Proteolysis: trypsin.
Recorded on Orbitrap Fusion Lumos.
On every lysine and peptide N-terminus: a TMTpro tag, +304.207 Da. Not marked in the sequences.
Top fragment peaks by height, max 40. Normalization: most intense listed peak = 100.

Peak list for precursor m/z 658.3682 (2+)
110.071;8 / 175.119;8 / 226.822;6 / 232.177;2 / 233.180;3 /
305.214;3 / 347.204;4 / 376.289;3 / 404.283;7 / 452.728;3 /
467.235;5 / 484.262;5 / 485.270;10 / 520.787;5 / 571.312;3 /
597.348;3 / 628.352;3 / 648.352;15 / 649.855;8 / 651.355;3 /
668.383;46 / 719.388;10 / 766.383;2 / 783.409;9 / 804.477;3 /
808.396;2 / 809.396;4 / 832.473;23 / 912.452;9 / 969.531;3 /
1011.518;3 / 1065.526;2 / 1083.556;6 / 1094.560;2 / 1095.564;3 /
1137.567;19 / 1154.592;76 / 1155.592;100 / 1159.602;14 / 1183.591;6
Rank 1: VEDALHATR - confident, 99%
Modified residues: only the fixed ones
Elemental formula: C50[13C]7H95N15[15N]2O18
Precursor error: +0.1 ppm
Explained intensity: 43%
Order not fixed by the main ion series: none
Peak labels:
110.071;8 immonium H / 175.119;8 y1 / 226.822;6 ? / 232.177;2 ? / 233.180;3 ? /
305.214;3 cleaved tag / 347.204;4 y3 / 376.289;3 a1 / 404.283;7 b1 / 452.728;3 ? /
467.235;5 y4-NH3 / 484.262;5 y4 / 485.270;10 b6^2+ / 520.787;5 b7^2+ / 571.312;3 b8^2+ /
597.348;3 y5 / 628.352;3 ? / 648.352;15 b3 / 649.855;8 precursor-NH3^2+ / 651.355;3 y6-NH3 /
668.383;46 y6 / 719.388;10 b4 / 766.383;2 y7-NH3 / 783.409;9 y7 / 804.477;3 a5 /
808.396;2 ? / 809.396;4 ? / 832.473;23 b5 / 912.452;9 y8 / 969.531;3 b6 /
1011.518;3 ? / 1065.526;2 ? / 1083.556;6 ? / 1094.560;2 ? / 1095.564;3 ? /
1137.567;19 ? / 1154.592;76 ? / 1155.592;100 ? / 1159.602;14 ? / 1183.591;6 ?